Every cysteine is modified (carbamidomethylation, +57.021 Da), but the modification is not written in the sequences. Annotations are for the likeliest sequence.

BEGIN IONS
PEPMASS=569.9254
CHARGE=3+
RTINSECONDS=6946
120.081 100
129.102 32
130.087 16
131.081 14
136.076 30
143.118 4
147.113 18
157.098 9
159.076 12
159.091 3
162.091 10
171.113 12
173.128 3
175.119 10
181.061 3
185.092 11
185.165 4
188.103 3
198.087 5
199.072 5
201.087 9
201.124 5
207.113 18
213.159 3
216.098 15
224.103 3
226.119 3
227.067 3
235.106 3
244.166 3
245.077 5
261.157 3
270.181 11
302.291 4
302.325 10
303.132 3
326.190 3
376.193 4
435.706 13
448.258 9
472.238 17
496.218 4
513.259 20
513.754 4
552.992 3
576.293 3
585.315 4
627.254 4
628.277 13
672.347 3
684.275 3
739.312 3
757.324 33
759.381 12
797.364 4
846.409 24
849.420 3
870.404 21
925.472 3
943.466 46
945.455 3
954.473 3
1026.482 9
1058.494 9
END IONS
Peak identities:
y1	147.113
y4	448.258
y5	585.315
y6	672.347
y7	759.381
y8	846.409
y9	943.466
y9^2	472.238
y10	1058.494
b2	235.106
y1-18	129.102
y1-17	130.087
a2	207.113
internal SA-28	131.081
internal GI-28	143.118
internal PS-28	157.098
internal SA	159.076
internal GI	171.113
internal PS	185.092
internal SQ-28	188.103
internal SQ-18	198.087
internal AE	201.087
internal SQ	216.098
internal ED-18	227.067
internal ED	245.077
internal SQS	303.132
internal PSSSH	496.218
internal PSSSHM	627.254
imm F	120.081
Potential peptides: {"FSQSAEDPSSSHMGIK": "99%"}
Modified residues: none | Molecular formula: C71H110N20O27S | Precursor error: -1.5 ppm | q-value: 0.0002 | Protein: Seminal vesicle secretory protein 5 (Svs5, P30933) | Protein positions: 26-41 | Taxon: Mus musculus | Residues the ladder does not order: F1-S2, Q3-E6, M13-I15

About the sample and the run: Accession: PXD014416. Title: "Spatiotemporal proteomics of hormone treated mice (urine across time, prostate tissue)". The origin of the sample is Mus musculus. Sample conditions: material: prostate; treatment: untreated; time: 8 weeks. The digestion used trypsin. How were the spectra acquired? On Q Exactive, using HCD.